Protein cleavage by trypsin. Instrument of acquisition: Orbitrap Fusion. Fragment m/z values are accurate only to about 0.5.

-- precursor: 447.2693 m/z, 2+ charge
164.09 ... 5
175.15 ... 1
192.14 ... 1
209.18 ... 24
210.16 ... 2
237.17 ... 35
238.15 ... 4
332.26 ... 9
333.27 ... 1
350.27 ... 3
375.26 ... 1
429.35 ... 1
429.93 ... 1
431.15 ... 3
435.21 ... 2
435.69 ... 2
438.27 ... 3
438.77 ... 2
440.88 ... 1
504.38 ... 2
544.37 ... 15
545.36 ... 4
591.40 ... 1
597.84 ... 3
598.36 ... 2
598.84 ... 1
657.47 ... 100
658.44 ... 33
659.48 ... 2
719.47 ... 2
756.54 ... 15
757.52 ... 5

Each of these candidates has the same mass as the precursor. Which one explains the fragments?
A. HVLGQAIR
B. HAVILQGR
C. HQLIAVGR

A
The b and y ions that match come to 7 for A, 5 for B and 3 for C.

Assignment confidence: high
Assigned peaks: y1 +R (175.15), y5 (544.37), y6 +L (657.47), y7 +V (756.54), b2 +HV (237.17), b3 +L (350.27), b7 (719.47), b3-H2O (332.26), a2 (209.18), prec-H2O^2+ (438.27), y5 isotope (545.36), y6 isotope (658.44), y7 isotope (757.52)